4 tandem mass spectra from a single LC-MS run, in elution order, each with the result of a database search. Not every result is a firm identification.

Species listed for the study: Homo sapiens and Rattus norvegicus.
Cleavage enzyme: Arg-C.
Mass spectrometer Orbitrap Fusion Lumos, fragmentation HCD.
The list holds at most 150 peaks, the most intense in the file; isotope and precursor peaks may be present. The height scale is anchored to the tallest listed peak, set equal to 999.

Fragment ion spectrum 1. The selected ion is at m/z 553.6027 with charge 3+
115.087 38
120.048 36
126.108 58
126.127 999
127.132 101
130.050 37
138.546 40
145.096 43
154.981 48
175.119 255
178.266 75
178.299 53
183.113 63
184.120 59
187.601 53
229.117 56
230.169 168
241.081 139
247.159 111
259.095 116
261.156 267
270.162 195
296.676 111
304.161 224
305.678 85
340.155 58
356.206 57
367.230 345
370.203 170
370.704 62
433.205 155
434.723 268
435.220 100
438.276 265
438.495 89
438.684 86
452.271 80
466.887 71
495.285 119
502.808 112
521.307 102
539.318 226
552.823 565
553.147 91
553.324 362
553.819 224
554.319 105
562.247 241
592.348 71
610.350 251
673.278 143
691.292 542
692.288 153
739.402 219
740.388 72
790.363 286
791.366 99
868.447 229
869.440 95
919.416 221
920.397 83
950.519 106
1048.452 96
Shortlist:
1. [+229.1629]-HATAEEVEEEER via the M+1 peak	very strong
Peak identities: tag reporter at 126.127; y5 at 691.292; b1 at 367.230; y6 at 790.363; b6++ at 434.723; b3-H2O++ at 261.156; b2 at 438.276; y1 at 175.119; b4 at 610.350; y4 at 562.247; b6 at 868.447; b3 at 539.318; y2 at 304.161; y7 at 919.416; b5 at 739.402; b3++ at 270.162; b5++ at 370.203; y3 at 433.205; y5-H2O at 673.278; int. EE-H2O at 241.081; int. EE at 259.095; b4-H2O++ at 296.676; b3-H2O at 521.307; tag reporter at 127.132; y6 iso1 at 791.366; y8 at 1048.452; b4++ at 305.678; b4-H2O at 592.348; b5++ iso1 at 370.704; b1++ at 184.120

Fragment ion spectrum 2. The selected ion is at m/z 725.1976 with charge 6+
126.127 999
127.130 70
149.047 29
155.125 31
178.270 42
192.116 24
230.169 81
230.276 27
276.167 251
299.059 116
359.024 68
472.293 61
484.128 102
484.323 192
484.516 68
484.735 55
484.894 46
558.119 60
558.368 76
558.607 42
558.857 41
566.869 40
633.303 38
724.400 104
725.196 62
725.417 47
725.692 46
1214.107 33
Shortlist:
1. [+229.1629]-K[+229.1629]SPGDEDDK[+229.1629]DCK[+229.1629]EEENK[+229.1629]SSSEGGDAGNDTR via the M+1 peak	weak
Peak identities: tag reporter at 126.127; y2 at 276.167; cleaved tag at 230.169; tag reporter at 127.130; b5++ at 472.293; y6 at 633.303

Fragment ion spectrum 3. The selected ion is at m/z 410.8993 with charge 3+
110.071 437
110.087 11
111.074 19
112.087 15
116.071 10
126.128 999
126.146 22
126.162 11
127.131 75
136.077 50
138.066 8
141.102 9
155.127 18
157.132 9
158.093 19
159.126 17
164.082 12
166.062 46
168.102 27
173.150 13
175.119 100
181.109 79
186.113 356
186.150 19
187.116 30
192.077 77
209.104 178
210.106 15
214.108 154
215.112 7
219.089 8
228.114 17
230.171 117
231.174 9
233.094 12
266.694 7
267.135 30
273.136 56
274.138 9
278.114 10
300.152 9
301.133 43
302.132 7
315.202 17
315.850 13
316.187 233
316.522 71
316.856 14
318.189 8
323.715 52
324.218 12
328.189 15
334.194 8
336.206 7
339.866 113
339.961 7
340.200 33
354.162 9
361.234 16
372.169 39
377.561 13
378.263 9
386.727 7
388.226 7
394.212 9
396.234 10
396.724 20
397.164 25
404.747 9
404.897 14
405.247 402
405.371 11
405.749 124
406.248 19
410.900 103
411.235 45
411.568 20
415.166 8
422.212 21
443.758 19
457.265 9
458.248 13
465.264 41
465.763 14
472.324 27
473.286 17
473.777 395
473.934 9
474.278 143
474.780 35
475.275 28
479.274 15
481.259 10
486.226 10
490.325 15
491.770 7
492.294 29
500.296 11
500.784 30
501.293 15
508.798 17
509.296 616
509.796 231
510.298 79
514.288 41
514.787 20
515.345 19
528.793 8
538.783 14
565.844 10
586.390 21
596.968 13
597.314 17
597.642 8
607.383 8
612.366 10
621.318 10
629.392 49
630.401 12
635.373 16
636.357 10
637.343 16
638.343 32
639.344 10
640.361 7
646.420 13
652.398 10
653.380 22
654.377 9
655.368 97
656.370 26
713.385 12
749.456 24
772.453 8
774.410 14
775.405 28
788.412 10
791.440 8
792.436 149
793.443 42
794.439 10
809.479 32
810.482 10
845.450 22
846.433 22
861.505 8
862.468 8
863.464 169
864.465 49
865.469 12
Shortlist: no confident match

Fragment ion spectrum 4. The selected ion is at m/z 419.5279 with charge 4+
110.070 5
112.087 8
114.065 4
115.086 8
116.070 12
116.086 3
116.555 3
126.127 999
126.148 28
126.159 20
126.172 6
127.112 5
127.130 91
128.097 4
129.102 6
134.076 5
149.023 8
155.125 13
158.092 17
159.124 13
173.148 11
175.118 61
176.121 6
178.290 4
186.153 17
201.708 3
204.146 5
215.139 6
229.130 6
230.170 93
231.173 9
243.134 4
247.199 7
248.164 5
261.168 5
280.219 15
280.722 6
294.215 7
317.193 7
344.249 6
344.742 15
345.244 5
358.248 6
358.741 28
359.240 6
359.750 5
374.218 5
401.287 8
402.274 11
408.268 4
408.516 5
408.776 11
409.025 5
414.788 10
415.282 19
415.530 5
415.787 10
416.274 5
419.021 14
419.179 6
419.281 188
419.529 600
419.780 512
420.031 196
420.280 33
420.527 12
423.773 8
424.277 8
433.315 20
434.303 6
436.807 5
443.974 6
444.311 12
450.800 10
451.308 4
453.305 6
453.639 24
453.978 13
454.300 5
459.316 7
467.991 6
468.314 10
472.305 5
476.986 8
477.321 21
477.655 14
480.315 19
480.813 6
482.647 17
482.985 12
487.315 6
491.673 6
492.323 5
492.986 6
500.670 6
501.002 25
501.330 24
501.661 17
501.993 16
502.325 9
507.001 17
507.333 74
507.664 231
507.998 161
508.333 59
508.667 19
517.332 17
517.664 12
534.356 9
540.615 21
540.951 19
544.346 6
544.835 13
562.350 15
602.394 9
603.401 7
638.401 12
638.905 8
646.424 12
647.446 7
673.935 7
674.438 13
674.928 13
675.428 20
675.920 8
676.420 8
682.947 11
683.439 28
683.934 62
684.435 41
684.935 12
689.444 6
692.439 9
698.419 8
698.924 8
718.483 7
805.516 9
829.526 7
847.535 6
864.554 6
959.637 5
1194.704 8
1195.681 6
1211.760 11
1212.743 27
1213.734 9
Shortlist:
1. [+229.1629]-K[+229.1629]Q[+0.9840]LATK[+229.1629]AAR	very strong
Peak identities: tag reporter at 126.127; p++++ at 419.529; p++++ iso1 at 419.780; p++++ iso2 at 420.031; cleaved tag at 230.170; tag reporter at 127.130; y1 at 175.118; p++++ iso3 at 420.280; b2++ at 358.741; b8+++ at 501.002; b6+++ at 453.639; b5++ at 501.330; b7+++ at 477.321; y7++ at 480.315; b3++ at 415.282; y1-NH3 at 158.092; b7+++ iso1 at 477.655; b6+++ iso1 at 453.978; y4 at 674.438; y8++ at 544.835; b3++ iso1 at 415.787; b4++ at 450.800; cleaved tag iso1 at 231.173; imm(R-NH3) at 112.087; y6++ at 423.773; b1++ at 294.215; y3 at 317.193; y6-NH3 at 829.526; y7++ iso1 at 480.813; y1 iso1 at 176.121; y2-NH3 at 229.130; b2++ iso1 at 359.240; b5-H2O++ at 492.323; y7 at 959.637